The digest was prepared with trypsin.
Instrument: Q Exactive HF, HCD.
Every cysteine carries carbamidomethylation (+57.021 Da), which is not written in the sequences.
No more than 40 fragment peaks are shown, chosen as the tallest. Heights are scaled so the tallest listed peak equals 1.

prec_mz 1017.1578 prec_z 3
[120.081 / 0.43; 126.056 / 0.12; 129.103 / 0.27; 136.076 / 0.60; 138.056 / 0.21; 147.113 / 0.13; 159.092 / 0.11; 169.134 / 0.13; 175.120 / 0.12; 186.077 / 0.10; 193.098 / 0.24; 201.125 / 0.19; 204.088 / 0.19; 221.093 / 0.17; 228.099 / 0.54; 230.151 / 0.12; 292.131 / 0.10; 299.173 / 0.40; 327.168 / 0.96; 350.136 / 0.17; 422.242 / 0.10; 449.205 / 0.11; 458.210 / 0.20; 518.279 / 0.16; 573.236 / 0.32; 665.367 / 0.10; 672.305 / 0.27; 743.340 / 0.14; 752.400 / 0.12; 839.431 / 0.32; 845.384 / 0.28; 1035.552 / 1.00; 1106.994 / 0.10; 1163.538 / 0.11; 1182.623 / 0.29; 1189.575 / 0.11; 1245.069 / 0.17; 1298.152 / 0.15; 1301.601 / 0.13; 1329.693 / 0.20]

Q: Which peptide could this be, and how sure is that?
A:
- [Acetyl]-ANVMDVATDDNLQYQFFPVSSGSVQFK (prob. 0.99)

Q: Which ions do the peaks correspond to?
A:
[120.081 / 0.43 imm F; 126.056 / 0.12 unassigned; 129.103 / 0.27 y(1)-18; 136.076 / 0.60 imm Y; 138.056 / 0.21 unassigned; 147.113 / 0.13 y(1); 159.092 / 0.11 unassigned; 169.134 / 0.13 unassigned; 175.120 / 0.12 unassigned; 186.077 / 0.10 unassigned; 193.098 / 0.24 unassigned; 201.125 / 0.19 unassigned; 204.088 / 0.19 unassigned; 221.093 / 0.17 unassigned; 228.099 / 0.54 b(2); 230.151 / 0.12 unassigned; 292.131 / 0.10 int(QY); 299.173 / 0.40 a(3); 327.168 / 0.96 b(3); 350.136 / 0.17 unassigned; 422.242 / 0.10 y(3); 449.205 / 0.11 unassigned; 458.210 / 0.20 b(4); 518.279 / 0.16 y(10)^2; 573.236 / 0.32 b(5); 665.367 / 0.10 y(6); 672.305 / 0.27 b(6); 743.340 / 0.14 b(7); 752.400 / 0.12 y(7); 839.431 / 0.32 y(8); 845.384 / 0.28 unassigned; 1035.552 / 1.00 y(10); 1106.994 / 0.10 unassigned; 1163.538 / 0.11 unassigned; 1182.623 / 0.29 y(11); 1189.575 / 0.11 y(21)^2; 1245.069 / 0.17 unassigned; 1298.152 / 0.15 unassigned; 1301.601 / 0.13 unassigned; 1329.693 / 0.20 y(12)]

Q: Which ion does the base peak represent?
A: m/z 1035.552 represents y(10), namely the last 10 residues (PVSSGSVQFK), charge 1+.